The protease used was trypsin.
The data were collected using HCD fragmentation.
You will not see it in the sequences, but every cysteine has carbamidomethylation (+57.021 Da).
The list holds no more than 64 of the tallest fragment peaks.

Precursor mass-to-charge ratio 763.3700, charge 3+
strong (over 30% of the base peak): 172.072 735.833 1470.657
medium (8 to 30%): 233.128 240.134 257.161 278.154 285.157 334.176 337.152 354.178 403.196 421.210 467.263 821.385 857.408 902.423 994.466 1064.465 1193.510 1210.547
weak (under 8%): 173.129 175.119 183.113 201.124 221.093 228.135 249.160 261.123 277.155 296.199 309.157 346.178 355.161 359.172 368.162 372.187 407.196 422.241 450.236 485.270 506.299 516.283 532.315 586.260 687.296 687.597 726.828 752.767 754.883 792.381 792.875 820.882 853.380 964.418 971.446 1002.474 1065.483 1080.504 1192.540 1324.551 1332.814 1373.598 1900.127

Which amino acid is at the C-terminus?
The residue is lysine (K).

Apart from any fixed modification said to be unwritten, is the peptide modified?
Nope.

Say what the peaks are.
278.15 y2 +MK | 407.20 y3 +E | 857.41 y7 | 994.47 y8 +H | 1210.55 y10 +SE | 1373.60 y11 +Y | 687.30 y11²⁺ | 1470.66 y12 +P | 735.83 y12²⁺ | 792.38 y13²⁺ +I | 820.88 y14²⁺ +G | 902.42 y15²⁺ +Y | 1002.47 y17²⁺ +SI | 172.07 b2 +GN | 285.16 b3 +I | 372.19 b4 +S | 485.27 b5 +I | 261.12 y2-NH3 | 1192.54 y10-H2O | 1193.51 y10-NH3 | 726.83 y12-H2O²⁺ | 354.18 b4-H2O | 355.16 b4-NH3 | 467.26 b5-H2O | 257.16 a3 | 173.13 internal-IS-CO | 183.11 internal-IS-H2O | 201.12 internal-IS | 221.09 internal-YG | 228.14 internal-NI | 249.16 internal-IY-CO | 277.16 internal-IY | 334.18 internal-IYG | 421.21 internal-SIYG | 792.88 y13²⁺ iso1

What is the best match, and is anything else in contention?
GNISIYGIPYSEHSSYLEMK
Est. probability: 99%

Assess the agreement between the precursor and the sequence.
That is an error of +2.2 ppm, since the calculated m/z is 763.3683.

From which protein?
DNA cross-link repair 1A protein (DCLRE1A, Q6PJP8), residues 982 to 1001.

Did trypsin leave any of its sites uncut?
Count: 0.